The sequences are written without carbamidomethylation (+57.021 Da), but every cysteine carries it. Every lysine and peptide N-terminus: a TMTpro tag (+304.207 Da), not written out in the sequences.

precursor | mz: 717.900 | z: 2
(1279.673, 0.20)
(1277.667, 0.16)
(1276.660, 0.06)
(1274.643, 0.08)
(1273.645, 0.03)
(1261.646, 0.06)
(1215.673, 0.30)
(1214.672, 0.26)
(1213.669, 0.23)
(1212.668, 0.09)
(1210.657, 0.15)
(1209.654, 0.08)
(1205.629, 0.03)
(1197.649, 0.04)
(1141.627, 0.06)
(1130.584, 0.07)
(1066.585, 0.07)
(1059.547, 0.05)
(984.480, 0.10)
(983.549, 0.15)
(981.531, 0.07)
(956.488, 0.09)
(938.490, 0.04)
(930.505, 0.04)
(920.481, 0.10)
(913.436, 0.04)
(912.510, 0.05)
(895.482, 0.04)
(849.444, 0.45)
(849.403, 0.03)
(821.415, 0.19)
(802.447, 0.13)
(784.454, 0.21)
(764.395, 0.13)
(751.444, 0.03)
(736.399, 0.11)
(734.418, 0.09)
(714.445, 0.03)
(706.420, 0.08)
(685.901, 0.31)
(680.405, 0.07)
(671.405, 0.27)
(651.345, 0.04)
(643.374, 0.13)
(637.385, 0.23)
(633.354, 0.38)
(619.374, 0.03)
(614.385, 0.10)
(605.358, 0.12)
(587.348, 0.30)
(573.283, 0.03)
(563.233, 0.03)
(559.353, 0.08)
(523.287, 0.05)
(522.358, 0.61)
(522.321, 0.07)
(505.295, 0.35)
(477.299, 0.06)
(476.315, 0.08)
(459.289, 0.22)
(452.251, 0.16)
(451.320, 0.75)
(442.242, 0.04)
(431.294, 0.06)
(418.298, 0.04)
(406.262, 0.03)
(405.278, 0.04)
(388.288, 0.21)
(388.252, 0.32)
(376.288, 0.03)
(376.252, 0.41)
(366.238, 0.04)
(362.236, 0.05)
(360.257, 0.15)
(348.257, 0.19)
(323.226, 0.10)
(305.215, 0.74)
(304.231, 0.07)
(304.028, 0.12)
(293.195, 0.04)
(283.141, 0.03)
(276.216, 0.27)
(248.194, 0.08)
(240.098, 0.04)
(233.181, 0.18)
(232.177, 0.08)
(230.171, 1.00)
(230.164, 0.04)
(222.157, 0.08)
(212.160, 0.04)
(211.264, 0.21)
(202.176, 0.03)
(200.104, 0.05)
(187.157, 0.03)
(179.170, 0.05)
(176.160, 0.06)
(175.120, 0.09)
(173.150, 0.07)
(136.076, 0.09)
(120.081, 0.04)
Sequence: AEQMGYK
Est. probability: 99%
PTMs: only the fixed ones | Share of listed intensity explained: 31% | Bond coverage: 6 of 6 | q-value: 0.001 | Protein's organism: Rattus norvegicus | Neutral mass: 1433.785 Da
Fragment annotation:
451.320  y1
614.385  y2
671.405  y3
802.447  y4
930.505  y5
1059.547  y6
376.252  b1
505.295  b2
633.354  b3
764.395  b4
821.415  b5
984.480  b6
348.257  a1
477.299  a2
605.358  a3
736.399  a4
956.488  a6
136.076  Imm-Y
305.215  intact tag

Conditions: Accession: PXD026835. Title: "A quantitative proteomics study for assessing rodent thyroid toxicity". Origin (species): Rattus norvegicus. Sample conditions: strain: Wistar (RjHan:WI), male; material: liver; fraction: 1. Cleavage enzyme: trypsin. The instrument in this experiment was Q Exactive HF; ions were fragmented by HCD.